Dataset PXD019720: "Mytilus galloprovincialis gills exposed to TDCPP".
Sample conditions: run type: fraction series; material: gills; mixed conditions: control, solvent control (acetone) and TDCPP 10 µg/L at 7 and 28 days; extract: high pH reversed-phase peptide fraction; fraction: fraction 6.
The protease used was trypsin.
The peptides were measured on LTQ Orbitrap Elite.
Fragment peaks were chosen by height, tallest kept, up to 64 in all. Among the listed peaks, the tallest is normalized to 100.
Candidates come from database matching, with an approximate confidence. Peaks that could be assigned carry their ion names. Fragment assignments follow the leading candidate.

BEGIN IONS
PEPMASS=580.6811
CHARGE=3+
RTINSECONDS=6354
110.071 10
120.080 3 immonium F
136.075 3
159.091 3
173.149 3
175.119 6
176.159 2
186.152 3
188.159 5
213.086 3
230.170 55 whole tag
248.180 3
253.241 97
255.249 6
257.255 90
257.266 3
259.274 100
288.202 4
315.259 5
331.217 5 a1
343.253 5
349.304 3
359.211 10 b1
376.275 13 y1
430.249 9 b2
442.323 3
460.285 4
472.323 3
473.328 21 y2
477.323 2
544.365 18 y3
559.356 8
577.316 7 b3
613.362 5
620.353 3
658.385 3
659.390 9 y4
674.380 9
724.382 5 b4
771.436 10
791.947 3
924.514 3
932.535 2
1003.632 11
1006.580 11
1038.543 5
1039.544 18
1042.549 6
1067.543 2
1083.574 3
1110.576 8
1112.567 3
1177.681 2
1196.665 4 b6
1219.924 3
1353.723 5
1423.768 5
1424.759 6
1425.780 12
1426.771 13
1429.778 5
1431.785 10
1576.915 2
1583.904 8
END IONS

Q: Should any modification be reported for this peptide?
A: Yes, as follows: a TMT 6/10/11-plex tag on the N-terminus, a TMT 6/10/11-plex tag on K5 and a TMT 6/10/11-plex tag on K9.

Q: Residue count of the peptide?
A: 9 residues long.

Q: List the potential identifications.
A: [+229.1629]-EAFFK[+229.1629]DAPK[+229.1629]
Estimated probability: 0.99